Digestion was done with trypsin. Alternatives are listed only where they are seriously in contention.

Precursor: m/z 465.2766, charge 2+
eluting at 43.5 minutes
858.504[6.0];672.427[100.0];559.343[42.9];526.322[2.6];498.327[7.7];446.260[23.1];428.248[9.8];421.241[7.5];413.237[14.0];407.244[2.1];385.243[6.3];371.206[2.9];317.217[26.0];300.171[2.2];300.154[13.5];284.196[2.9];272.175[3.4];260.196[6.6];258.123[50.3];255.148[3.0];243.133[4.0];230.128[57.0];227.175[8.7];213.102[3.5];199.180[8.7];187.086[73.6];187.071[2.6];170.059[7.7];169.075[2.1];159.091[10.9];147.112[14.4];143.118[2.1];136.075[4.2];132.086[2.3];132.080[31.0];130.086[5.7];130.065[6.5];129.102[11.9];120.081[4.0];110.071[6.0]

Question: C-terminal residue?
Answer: Lysine [K].

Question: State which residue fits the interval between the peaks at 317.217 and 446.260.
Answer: The separation is 129.043, consistent with glutamate (E) at residue mass 129.043.

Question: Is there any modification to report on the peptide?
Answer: No, there is none to report.

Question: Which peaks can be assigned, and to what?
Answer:
y6 672.427
a2 230.128
b2 258.123
y5 559.343
y3 317.217
y4 446.260
y1 147.112
internal LLEG 413.237
internal LEG 300.154
y1-H2O 129.102
W immonium 159.091
y4-H2O 428.248
internal LL 227.175
internal LL-CO 199.180
y7-NH3 2+ 421.241
y2 260.196
y7 858.504
y1-NH3 130.086
internal LE 243.133
internal WL-CO 272.175
b3 371.206
internal EG 187.071
internal WL 300.171

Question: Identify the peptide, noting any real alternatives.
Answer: AWLLEGLK (0.99)